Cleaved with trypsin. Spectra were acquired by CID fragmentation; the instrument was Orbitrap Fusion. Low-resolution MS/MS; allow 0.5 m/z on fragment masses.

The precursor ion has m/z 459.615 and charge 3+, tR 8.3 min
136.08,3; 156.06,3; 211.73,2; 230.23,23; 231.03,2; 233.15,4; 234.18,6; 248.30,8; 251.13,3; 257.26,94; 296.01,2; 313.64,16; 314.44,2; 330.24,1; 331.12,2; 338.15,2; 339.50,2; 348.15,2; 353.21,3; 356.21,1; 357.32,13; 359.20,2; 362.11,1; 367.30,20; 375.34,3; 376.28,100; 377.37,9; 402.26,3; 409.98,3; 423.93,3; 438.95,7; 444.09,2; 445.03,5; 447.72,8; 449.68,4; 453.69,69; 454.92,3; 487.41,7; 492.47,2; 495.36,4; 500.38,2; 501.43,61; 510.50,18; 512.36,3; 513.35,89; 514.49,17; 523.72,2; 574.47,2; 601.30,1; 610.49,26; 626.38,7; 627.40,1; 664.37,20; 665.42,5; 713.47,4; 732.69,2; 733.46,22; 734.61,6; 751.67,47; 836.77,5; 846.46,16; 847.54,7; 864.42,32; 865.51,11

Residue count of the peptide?
Length: 8 residues.

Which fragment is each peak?
376.28	y1 +K(tmt)
513.35	y2 +H
257.26	y2++
626.38	y3 +L
313.64	y3++
713.47	y4 +S
357.32	y4++
438.95	y5++ +Y
402.26	b2 +(tmt)-TA
664.37	b4 +VY
864.42	b6 +SL
501.43	b7++ +H
495.36	y2-H2O
733.46	b5-H2O
367.30	b5-H2O++
846.46	b6-H2O
453.69	precursor-H2O+++
136.08	Imm-Y
377.37	y1 isotope
514.49	y2 isotope
627.40	y3 isotope
665.42	b4 isotope
734.61	b5-H2O isotope
847.54	b6-H2O isotope
865.51	b6 isotope

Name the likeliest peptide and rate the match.
(tmt)-TAVYSLHK(tmt) (confidence 0.99)

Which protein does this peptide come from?
rRNA N(6)-adenosine-methyltransferase METTL5 (METTL5, Q9NRN9), residues 151 to 158.

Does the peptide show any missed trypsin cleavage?
No missed sites.